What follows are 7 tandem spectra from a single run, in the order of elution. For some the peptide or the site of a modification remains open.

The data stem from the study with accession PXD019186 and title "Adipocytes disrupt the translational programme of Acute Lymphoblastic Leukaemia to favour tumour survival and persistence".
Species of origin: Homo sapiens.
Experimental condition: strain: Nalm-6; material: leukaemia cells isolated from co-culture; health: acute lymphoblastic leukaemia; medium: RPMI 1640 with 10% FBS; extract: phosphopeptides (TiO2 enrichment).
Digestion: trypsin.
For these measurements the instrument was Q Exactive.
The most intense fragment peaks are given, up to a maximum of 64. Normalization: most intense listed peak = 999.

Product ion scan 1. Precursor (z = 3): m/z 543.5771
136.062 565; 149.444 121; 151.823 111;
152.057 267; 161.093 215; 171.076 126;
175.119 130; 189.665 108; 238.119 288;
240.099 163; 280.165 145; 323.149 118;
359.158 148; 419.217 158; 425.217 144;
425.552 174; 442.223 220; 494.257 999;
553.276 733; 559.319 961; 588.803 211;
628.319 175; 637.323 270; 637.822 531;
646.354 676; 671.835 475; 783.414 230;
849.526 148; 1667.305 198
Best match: STS[Phospho]PAGQHHSPISSR
Certainty: 90%
Calculated mass: 1627.7104 Da; Explained intensity: 54%; Cleavages seen: 7 of 14; Protein match: Zinc finger CCCH domain-containing protein 13 (ZC3H13, Q5T200); Order not fixed by the main ion series: S1-S3, G6-H8, P11-S14
Peaks accounted for: a2 161.093 | b2-H2O 171.076 | y1 175.119 | y5++ 280.165 | GQH internal 323.149 | y12+++ 425.217 | y12+++ M+1 425.552 | y10++ 553.276 | y5 559.319 | y11++ 588.803 | y12-H2O++ 628.319 | y12++ 637.323 | y6 646.354 | y13-H3PO4++ 671.835 | y7 783.414

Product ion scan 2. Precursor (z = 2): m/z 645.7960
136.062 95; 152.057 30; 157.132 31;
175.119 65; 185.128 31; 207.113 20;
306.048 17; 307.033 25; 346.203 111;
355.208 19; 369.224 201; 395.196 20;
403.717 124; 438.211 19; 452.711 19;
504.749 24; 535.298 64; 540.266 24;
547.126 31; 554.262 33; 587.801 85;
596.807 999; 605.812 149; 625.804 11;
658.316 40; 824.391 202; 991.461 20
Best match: LASDDRPS[Phospho]PPR
Certainty: 99%
Calculated mass: 1289.5765 Da; Explained intensity: 77%; Cleavages seen: 5 of 10; Protein match: RNA-binding protein 10 (RBM10, P98175); Order not fixed by the main ion series: L1-A2, S3-D5, P7-S8
Peaks accounted for: a2 157.132 | y1 175.119 | b2 185.128 | y6-H3PO4++ 346.203 | y3 369.224 | y6++ 395.196 | y7-H3PO4++ 403.717 | y9-H3PO4++ 504.749 | y5-H3PO4 535.298 | y10-H3PO4++ 540.266 | precursor-H3PO4++ 596.807 | b6 658.316 | b8-H3PO4 824.391

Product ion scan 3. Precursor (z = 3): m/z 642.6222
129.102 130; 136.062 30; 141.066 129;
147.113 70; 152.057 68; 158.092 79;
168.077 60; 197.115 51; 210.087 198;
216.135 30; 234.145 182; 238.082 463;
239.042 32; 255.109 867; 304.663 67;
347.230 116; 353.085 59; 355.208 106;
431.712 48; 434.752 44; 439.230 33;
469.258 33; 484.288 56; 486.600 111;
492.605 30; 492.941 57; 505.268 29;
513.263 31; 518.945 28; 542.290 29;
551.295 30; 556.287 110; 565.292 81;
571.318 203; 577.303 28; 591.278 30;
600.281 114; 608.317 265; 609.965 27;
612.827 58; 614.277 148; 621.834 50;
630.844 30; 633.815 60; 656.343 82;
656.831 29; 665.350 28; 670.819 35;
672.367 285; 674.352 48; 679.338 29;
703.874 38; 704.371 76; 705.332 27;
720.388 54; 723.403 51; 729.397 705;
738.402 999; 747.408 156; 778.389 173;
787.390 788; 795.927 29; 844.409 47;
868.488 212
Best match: S[Phospho]ANPTRPSS[Phospho]PVTSHISK
Certainty: 95%
Calculated mass: 1924.8445 Da; Explained intensity: 55%; Cleavages seen: 9 of 16; Protein match: Ubiquitin carboxyl-terminal hydrolase BAP1 (BAP1, Q92560); Order not fixed by the main ion series: S1-A2, P4-S9, P10-V11
Peaks accounted for: y1-H2O 129.102 | b2-H3PO4 141.066 | y1 147.113 | y2-H2O 216.135 | y2 234.145 | b2 239.042 | b3-H3PO4 255.109 | y3 347.230 | b3 353.085 | PTR internal 355.208 | y8++ 434.752 | TSHI internal 439.230 | y9-H3PO4++ 469.258 | y4 484.288 | y5 571.318 | precursor-H3PO4+++ 609.965 | y6 672.367 | y12-H2O++ 679.338 | y14-H3PO4++ 738.402 | y14-H2O++ 778.389 | y14++ 787.390 | y15++ 844.409 | y8 868.488

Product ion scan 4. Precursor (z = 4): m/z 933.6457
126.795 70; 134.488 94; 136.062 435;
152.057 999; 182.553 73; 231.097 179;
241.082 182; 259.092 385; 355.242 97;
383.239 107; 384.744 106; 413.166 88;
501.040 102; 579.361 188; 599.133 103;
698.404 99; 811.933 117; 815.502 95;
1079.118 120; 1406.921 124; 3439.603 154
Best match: EELNGAMEHTNSNESDSS[Phospho]PGRS[Phospho]PMQAVHPVHVK
Certainty: 15%
Alternatives: EELNGAMEHTNSNES[Phospho]DSSPGRS[Phospho]PMQAVHPVHVK [5%]; EELNGAMEHTNS[Phospho]NESDSSPGRS[Phospho]PMQAVHPVHVK [5%]; EELNGAMEHTNSNESDS[Phospho]SPGRS[Phospho]PMQAVHPVHVK [5%]; anything else [70%]
Positional isomers that this scan does not fully resolve.
Peaks accounted for (best match): a2 231.097 | b2-H2O 241.082 | b2 259.092 | y3 383.239 | y5 579.361 | y7 815.502

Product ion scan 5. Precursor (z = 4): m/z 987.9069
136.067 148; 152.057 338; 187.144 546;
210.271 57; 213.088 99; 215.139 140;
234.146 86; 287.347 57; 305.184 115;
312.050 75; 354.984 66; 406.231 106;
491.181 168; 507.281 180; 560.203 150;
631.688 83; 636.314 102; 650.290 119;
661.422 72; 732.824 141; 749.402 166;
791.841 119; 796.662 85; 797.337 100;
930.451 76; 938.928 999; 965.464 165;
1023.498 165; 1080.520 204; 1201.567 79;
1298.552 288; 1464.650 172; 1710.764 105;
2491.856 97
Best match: TINNQHSVESQDNDQPDYDSVAS[Phospho]DEDTDLETTASK
Certainty: 85%
Alternatives: anything else [15%]
Calculated mass: 3947.5978 Da; Explained intensity: 49%; Cleavages seen: 12 of 34; Protein match: ARF GTPase-activating protein GIT2 (GIT2, Q14161); Order not fixed by the main ion series: T1-I2, N3-E9, S10-D14, P16-E25, T27-D28, S34-K35
Peaks accounted for: a2 187.144 | PD internal 213.088 | b2 215.139 | y2 234.146 | y3 305.184 | y4 406.231 | PDYD internal 491.181 | y5 507.281 | y6 636.314 | y14-H3PO4++ 732.824 | y7 749.402 | b14++ 791.841 | y9 965.464 | b9 1023.498 | y10 1080.520 | y14-H3PO4 1464.650 | b15 1710.764

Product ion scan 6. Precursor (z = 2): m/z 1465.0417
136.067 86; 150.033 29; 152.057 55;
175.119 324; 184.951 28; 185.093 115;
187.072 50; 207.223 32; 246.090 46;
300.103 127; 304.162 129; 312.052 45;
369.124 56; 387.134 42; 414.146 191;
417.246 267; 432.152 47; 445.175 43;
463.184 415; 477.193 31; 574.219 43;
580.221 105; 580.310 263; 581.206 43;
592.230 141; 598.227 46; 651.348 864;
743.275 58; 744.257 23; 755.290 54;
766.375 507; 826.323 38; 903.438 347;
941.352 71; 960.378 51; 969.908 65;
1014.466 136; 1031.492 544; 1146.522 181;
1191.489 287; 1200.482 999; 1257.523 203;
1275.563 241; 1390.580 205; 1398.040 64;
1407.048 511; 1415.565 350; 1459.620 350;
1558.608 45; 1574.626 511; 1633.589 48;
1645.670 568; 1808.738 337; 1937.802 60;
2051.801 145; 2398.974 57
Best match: EGMNPSYDEYADS[Phospho]DEDQHDAYLER
Certainty: 99%
Calculated mass: 2928.0706 Da; Explained intensity: 75%; Cleavages seen: 13 of 23; Protein match: FACT complex subunit SSRP1 (SSRP1, Q08945); Order not fixed by the main ion series: E1-G2, M3-N4, P5-S13
Peaks accounted for: y1 175.119 | PS internal 185.093 | b2 187.072 | MN internal 246.090 | b3-H2O 300.103 | y2 304.162 | b4-H2O 414.146 | y3 417.246 | b4 432.152 | PSYD internal 463.184 | y4 580.310 | PSYDE internal 592.230 | b6-H2O 598.227 | y5 651.348 | PSYDEY internal 755.290 | y6 766.375 | y7 903.438 | y8-NH3 1014.466 | y8 1031.492 | y9 1146.522 | y20-H3PO4++ 1200.482 | y10 1275.563 | y11 1390.580 | y12-H3PO4 1459.620 | y13-H3PO4 1574.626 | y14-H3PO4 1645.670 | y15-H3PO4 1808.738

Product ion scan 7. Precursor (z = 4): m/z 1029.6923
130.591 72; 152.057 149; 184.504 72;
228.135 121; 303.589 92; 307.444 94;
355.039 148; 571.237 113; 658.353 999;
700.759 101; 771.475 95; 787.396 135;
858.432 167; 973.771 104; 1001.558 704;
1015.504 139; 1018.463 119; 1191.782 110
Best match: NLS[Phospho]PSQEEAGLEDGVSGEISDTELEQTDSC[Carbamidomethyl]AEPLSEGR
Certainty: 25%
Alternatives: NLSPS[Phospho]QEEAGLEDGVSGEISDTELEQTDSC[Carbamidomethyl]AEPLSEGR [10%]; NLSPSQEEAGLEDGVSGEISDTELEQTDS[Phospho]C[Carbamidomethyl]AEPLSEGR [5%]; NLSPSQEEAGLEDGVS[Phospho]GEISDTELEQTDSC[Carbamidomethyl]AEPLSEGR [5%]; anything else [55%]
Positional isomers that this scan does not fully resolve.
Peaks accounted for (best match): b2 228.135 | PSQEE internal 571.237 | y6 658.353 | y7 787.396 | y8 858.432 | y9 1018.463